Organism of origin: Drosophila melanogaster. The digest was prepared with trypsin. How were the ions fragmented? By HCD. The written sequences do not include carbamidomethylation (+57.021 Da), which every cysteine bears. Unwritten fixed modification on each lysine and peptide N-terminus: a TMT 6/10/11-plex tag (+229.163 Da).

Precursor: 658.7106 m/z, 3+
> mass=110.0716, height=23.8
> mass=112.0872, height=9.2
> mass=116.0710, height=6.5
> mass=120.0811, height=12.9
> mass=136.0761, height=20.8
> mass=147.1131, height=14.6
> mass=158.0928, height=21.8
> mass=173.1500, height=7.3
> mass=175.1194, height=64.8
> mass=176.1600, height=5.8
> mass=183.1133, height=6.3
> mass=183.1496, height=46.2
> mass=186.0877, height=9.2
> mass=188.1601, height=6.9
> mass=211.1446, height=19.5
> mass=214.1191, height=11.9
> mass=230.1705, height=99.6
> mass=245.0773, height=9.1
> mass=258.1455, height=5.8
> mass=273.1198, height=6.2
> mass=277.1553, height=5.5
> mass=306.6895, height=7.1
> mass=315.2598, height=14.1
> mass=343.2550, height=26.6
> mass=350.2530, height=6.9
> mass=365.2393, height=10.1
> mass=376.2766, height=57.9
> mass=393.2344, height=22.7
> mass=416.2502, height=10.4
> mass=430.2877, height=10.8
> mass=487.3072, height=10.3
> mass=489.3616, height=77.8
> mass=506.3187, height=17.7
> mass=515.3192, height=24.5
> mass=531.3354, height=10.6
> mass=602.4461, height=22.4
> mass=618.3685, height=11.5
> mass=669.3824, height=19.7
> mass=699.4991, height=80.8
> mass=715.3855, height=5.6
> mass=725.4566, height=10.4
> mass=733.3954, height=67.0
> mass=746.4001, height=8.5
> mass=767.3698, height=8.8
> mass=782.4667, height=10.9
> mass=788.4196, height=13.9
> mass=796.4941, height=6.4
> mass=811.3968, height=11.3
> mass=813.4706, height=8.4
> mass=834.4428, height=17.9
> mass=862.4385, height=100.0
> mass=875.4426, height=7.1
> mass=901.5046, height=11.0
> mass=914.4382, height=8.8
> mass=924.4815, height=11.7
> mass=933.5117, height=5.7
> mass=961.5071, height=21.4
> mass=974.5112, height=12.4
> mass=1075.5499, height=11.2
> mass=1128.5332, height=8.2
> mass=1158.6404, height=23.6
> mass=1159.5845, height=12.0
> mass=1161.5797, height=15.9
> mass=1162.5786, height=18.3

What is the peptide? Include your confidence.
ISTSDEVNAEPIIK (prob. 0.99)

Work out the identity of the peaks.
{"376.2766": "y1", "489.3616": "y2", "602.4461": "y3", "699.4991": "y4", "350.2530": "y4++", "343.2550": "b1", "430.2877": "b2", "531.3354": "b3", "618.3685": "b4", "733.3954": "b5", "862.4385": "b6", "961.5071": "b7", "1075.5499": "b8", "715.3855": "b5-H2O", "315.2598": "a1", "834.4428": "a6", "933.5117": "a7", "158.0928": "internal NA-CO", "183.1496": "internal PI-CO", "186.0877": "internal NA", "211.1446": "internal PI", "214.1191": "internal VN", "245.0773": "internal DE", "230.1705": "cleaved tag"}

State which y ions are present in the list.
y1, y2, y3 and y4.